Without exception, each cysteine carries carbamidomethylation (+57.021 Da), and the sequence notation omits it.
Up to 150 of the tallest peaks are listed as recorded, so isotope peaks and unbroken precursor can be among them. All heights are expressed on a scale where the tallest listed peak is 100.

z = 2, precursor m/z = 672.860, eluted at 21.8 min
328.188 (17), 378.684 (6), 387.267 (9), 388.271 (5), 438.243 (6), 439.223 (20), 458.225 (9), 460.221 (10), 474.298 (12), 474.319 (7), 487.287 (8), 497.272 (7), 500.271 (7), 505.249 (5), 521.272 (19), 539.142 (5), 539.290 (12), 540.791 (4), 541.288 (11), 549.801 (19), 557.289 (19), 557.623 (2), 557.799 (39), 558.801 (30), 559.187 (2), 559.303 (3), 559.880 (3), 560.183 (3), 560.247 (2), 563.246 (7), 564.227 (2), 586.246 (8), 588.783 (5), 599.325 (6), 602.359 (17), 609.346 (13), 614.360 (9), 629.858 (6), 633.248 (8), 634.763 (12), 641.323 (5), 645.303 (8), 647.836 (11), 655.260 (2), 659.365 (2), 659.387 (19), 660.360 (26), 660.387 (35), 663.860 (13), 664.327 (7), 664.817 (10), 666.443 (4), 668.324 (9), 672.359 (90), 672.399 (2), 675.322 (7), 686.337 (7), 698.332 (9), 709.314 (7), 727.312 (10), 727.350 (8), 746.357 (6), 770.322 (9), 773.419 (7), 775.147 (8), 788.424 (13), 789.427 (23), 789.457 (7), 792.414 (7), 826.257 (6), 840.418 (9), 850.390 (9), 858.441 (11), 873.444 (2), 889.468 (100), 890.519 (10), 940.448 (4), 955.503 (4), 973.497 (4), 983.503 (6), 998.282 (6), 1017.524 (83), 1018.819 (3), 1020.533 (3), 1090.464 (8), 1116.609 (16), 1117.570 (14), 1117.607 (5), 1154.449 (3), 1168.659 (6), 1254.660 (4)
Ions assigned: y3 +LVR = 387.27, y4 +S = 474.30, y5 +Q = 602.36, y6 +G = 659.39, y7 +Q(deam) = 788.42, y8 +T = 889.47, y9 +Q = 1017.52, y10 +V = 1116.61, b3 +EVV = 328.19, b5 +QT = 557.29, b6 +Q(deam) = 686.34, y9-18^2+ = 500.27, y10-18^2+ = 549.80, y11-18^2+ = 599.33, b4-18 = 438.24, b4-17 = 439.22, b5-18 = 539.29, b6-18 = 668.32, b9-18 = 940.45, parent-18^2+ = 663.86, VQTQ(deam) internal = 458.23, y3 isotope = 388.27, y10 isotope = 1117.61
Assignment: EVVQTQ(deam)GQSLVR
Posterior probability: 0.98
Could also be: nothing close
Mods: deamidation on Q6
Chemical formula: C56H97N17O21
Theoretical neutral mass: 1343.7045 Da
Explained intensity: 40%
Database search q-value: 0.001
From protein: Poly(3-hydroxyalkanoate) polymerase (CCNA_01444, A0A0H3C9D4)
Protein positions: 253-264
Organism: Caulobacter vibrioides
Order not fixed by the main ion series: E1-V2, L10-R12

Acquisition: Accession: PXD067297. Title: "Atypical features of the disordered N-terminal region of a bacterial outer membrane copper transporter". Organism: Caulobacter vibrioides NA1000. Experimental condition: strain: NA1000; medium: PYE. Peptides were generated by digestion with trypsin. The data come from timsTOF Pro.